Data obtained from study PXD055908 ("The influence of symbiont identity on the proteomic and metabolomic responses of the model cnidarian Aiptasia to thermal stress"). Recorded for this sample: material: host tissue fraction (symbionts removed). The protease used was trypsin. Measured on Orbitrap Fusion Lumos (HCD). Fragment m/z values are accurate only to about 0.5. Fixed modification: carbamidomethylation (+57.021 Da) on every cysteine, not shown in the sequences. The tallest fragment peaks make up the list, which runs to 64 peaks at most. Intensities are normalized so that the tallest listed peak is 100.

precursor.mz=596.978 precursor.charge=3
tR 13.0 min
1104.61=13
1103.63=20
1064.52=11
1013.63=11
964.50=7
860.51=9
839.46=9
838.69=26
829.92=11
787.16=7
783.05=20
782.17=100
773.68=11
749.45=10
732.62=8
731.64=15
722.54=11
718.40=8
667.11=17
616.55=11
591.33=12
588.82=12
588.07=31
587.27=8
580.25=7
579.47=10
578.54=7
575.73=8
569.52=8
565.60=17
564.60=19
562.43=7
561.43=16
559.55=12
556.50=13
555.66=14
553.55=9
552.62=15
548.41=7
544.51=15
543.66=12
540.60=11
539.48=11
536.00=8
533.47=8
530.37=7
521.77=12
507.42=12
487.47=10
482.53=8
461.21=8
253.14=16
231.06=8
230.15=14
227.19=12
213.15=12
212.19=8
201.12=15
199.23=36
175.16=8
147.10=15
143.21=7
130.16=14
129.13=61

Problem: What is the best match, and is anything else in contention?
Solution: LLTETKPKEEQESEK
ID confidence: confident, 99%

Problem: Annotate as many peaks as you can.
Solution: 129.13 -> y1-H2O; 147.10 -> y1; 199.23 -> a2; 227.19 -> b2; 521.77 -> y13³⁺; 530.37 -> a5; 548.41 -> b14³⁺; 552.62 -> y9²⁺; 559.55 -> y14³⁺; 591.33 -> prec-H2O³⁺; 616.55 -> y10²⁺; 667.11 -> y11²⁺; 731.64 -> y12²⁺; 749.45 -> y6; 782.17 -> y13²⁺; 838.69 -> y14²⁺; 1103.63 -> y9; 1104.61 -> y9 isotope

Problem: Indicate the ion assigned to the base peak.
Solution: Peak at m/z 782.17, assigned y13²⁺: the last 13 residues (TETKPKEEQESEK), charge 2+.

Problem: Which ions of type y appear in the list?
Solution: y1, y6, y9, y10, y11, y12, y13 and y14.